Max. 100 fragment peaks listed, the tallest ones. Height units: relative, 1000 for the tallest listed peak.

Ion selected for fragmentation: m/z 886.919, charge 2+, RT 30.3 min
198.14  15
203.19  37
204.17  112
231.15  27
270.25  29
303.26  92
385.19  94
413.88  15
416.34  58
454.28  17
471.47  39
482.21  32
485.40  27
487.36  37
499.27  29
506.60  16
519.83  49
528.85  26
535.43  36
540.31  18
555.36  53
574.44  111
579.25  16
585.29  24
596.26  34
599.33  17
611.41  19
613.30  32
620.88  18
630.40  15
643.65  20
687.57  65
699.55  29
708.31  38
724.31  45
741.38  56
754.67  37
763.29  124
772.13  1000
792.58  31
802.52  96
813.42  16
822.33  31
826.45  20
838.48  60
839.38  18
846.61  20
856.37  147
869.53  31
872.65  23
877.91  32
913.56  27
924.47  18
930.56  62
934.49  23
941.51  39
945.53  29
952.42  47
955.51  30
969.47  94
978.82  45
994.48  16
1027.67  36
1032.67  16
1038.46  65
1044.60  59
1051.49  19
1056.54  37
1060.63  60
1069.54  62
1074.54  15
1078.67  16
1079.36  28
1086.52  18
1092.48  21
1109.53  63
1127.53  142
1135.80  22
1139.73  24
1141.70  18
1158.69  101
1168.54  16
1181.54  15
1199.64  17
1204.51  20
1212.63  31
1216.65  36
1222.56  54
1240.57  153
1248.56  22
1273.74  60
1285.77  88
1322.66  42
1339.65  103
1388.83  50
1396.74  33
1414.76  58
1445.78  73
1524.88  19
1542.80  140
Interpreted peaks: y2 +GK (204.17) | y3 +V (303.26) | y4 +L (416.34) | y5 +A (487.36) | y6 +S (574.44) | y7 +I (687.57) | y8 +D (802.52) | y9 +Q (930.56) | y10 +N (1044.60) | y11 +N (1158.69) | y12 +D (1273.74) | y13 +D (1388.83) | y14 +G (1445.78) | y15 +P (1542.80) | y15(2+) (772.13) | b2 +TE (231.15) | b4 +PG (385.19) | y9-17 (913.56) | y10-17 (1027.67) | b5-18 (482.21) | b11-18 (1181.54) | b13-18 (1339.65) | a2 (203.19)
Potential peptides:
#1 TEPGDDNNQDISALVGK, probability 0.99
PTMs: none; Calculated mass: 1771.8224 Da; Cleavages seen: 14 of 16; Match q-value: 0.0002; Observed mass: 1771.823 Da; Stretches of unproven order: T1-E2, G16-K17

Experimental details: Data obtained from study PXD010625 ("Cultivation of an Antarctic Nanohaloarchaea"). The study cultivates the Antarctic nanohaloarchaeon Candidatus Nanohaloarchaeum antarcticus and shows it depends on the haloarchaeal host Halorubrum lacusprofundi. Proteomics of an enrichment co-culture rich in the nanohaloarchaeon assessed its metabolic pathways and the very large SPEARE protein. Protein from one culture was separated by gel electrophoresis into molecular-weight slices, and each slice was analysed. The sample: run type: fraction series; organism: Candidatus Nanohaloarchaeum antarcticus with Halorubrum lacusprofundi (enrichment co-culture); material: cells (whole cell protein extract); extract: SDS-PAGE gel slice, in-gel trypsin digest; fraction: gel slice 52-95 kDa. Cleavage enzyme: trypsin. MS/MS acquired on Orbitrap Fusion Lumos. Low-resolution MS/MS; allow 0.5 m/z on fragment masses.